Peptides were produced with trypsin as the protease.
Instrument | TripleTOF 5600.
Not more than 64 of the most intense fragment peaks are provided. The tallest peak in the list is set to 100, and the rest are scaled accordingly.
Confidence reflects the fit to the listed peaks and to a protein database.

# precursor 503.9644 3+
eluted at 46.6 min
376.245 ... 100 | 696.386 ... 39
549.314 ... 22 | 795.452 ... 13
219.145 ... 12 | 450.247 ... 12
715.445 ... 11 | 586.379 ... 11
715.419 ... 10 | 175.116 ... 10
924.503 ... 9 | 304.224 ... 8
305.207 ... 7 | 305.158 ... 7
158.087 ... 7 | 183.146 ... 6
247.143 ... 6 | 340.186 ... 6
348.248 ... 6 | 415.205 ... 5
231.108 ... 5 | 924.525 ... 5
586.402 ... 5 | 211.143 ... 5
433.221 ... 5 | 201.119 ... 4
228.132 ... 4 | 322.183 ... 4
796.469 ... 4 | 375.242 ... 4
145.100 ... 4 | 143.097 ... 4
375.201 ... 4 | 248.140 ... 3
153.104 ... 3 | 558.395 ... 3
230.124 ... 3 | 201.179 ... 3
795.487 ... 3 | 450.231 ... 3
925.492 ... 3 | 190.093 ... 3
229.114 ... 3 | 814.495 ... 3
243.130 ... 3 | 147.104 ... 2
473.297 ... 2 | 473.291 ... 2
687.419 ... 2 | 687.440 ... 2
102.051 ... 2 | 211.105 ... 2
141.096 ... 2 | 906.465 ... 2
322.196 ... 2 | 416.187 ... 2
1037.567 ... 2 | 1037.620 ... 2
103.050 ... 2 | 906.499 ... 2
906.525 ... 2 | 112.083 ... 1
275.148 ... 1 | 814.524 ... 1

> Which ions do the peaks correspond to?
- 175.116: y(1) +R
- 322.183: y(2) +F
- 450.247: y(3) +Q
- 549.314: y(4) +V
- 696.386: y(5) +F
- 795.452: y(6) +V
- 924.503: y(7) +E
- 1037.567: y(8) +L
- 376.245: b(1) +(itraq8)-A
- 473.297: b(2) +P
- 586.379: b(3) +L
- 715.419: b(4) +E
- 814.495: b(5) +V
- 305.158: y(2)-NH3
- 433.221: y(3)-NH3
- 340.186: y(5)-NH3++
- 906.499: y(7)-H2O
- 796.469: b(5)-H2O
- 348.248: a(1)
- 558.395: a(3)
- 183.146: internal PL-CO
- 201.119: internal EV-CO
- 211.105: internal EV-H2O
- 211.143: internal PL
- 219.145: internal VF-CO
- 228.132: internal VQ
- 229.114: internal EV
- 243.130: internal LE
- 247.143: internal VF
- 375.201: internal FVQ
- 305.207: whole tag

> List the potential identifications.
{"(itraq8)-APLEVFVQFR": 0.99}

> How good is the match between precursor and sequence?
Calculated m/z: 503.9625; error: +3.7 ppm.

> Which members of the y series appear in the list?
y1, y2, y3, y4, y5, y6, y7 and y8.

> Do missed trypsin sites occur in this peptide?
Zero missed sites.